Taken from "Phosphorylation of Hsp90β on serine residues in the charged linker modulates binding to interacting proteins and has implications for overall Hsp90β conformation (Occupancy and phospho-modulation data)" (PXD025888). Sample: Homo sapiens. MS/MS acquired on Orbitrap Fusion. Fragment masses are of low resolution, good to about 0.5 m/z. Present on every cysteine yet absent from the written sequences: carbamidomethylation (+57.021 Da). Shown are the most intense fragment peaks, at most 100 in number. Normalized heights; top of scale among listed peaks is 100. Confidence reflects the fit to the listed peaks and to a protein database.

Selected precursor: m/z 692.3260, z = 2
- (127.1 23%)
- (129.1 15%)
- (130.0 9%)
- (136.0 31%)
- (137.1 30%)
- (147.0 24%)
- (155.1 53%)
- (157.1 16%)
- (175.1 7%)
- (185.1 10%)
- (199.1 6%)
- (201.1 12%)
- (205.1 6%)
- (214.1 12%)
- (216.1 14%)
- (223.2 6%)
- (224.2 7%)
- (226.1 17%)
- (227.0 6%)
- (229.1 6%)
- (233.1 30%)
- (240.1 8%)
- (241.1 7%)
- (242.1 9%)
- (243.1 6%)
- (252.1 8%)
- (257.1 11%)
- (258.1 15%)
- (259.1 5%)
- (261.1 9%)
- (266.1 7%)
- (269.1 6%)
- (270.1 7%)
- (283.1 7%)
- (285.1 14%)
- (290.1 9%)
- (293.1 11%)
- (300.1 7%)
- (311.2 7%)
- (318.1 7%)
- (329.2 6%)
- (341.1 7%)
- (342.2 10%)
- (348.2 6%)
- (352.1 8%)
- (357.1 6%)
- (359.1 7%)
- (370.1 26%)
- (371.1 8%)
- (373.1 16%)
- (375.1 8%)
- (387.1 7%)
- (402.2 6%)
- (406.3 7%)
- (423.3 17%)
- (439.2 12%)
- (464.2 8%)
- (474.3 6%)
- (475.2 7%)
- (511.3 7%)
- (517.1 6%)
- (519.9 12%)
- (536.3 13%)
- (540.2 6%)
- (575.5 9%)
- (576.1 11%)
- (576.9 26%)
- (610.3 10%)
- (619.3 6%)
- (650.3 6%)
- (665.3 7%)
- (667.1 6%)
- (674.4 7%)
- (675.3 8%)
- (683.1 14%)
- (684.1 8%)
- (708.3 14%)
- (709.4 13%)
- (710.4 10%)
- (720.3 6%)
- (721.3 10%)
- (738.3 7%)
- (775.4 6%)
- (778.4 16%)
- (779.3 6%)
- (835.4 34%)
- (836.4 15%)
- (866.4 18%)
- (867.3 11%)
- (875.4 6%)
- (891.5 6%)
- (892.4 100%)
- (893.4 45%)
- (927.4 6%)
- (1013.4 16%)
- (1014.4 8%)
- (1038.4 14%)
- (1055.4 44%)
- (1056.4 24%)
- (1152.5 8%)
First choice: SSGPYGGGGQYFAK(+8) - 99%
Chemical formula: C56[13C]6H86N14[15N]2O20
Theoretical neutral mass: 1382.6346 Da
Matched intensity: 45%
Bond coverage: 12 of 13
Residues whose order the peaks leave open: none
Fragment matches: 136.0 Imm-Y | 147.0 a2+ | 155.1 y1+ | 157.1 b2-H2O+ | 175.1 b2+ | 214.1 b3-H2O+ | 226.1 y2+ | 311.2 b4-H2O+ | 329.2 b4+ | 373.1 y3+ | 464.2 a5+ | 474.3 b5-H2O+ | 536.3 y4+ | 576.9 y11++ | 720.3 b9+ | 721.3 y6+ | 778.4 y7+ | 779.3 y7+ M+1 | 835.4 y8+ | 836.4 y8+ M+1 | 875.4 y9-NH3+ | 892.4 y9+ | 893.4 y9+ M+1 | 1038.4 y10-NH3+ | 1055.4 y10+ | 1056.4 y10+ M+1 | 1152.5 y11+